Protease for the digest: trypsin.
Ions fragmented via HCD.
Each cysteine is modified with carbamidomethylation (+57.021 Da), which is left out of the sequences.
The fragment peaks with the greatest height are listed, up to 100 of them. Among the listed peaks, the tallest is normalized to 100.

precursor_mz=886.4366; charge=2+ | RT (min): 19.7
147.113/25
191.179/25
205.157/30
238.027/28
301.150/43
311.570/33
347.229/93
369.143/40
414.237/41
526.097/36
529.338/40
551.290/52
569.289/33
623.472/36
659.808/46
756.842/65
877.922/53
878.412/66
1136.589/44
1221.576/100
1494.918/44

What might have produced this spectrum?
KGDIHSQQEICESLK
Estimated probability: 0.99

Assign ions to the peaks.
1221.576 y10, 347.229 y3, 878.412 y7, 756.842 b13 2+, 877.922 p-NH3 2+, 551.290 b5, 1136.589 b10, 301.150 b3, 414.237 b4, 147.113 y1

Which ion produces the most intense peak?
Peak at m/z 1221.576, assigned y10: the last 10 residues (SQQEICESLK), charge 1+.

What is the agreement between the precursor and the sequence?
Against the calculated m/z of 886.4358, the error is +0.9 ppm.